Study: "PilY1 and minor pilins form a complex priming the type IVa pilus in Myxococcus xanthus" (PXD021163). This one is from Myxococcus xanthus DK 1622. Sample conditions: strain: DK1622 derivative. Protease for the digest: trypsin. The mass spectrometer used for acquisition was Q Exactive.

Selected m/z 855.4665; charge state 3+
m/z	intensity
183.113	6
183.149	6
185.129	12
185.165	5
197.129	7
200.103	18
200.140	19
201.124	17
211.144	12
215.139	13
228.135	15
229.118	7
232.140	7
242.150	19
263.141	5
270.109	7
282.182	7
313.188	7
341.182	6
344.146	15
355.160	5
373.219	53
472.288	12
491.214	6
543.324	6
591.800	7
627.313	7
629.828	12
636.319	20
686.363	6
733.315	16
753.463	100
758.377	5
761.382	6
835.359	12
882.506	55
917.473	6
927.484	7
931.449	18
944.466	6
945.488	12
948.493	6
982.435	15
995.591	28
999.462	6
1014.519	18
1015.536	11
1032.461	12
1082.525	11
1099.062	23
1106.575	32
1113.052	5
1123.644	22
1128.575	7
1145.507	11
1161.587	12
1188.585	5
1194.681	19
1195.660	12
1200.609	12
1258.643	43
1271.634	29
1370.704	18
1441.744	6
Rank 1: ALGLRDDVSSWAVAQLEPLAVPTR (99%)
Modified residues: none; Chemical formula: C114H186N32O35; Error: +0.7 ppm; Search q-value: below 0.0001; Neutral mass: 2563.378 Da
Peaks accounted for:
  183.15 PL-CO internal
  185.13 b2
  197.13 VP internal
  200.10 AQ internal
  211.14 PL internal
  228.14 y4-NH3++
  242.15 b3
  282.18 PLA internal
  313.19 AQL internal
  373.22 y3
  472.29 y4
  543.32 y5
  591.80 b11-H2O++
  627.31 b12-H2O++
  636.32 b12++
  753.46 y7
  882.51 y8
  927.48 b9
  995.59 y9
  1014.52 b10
  1123.64 y10
  1194.68 y11
  1200.61 b11
  1271.63 b12
  1370.70 b13
  1441.74 b14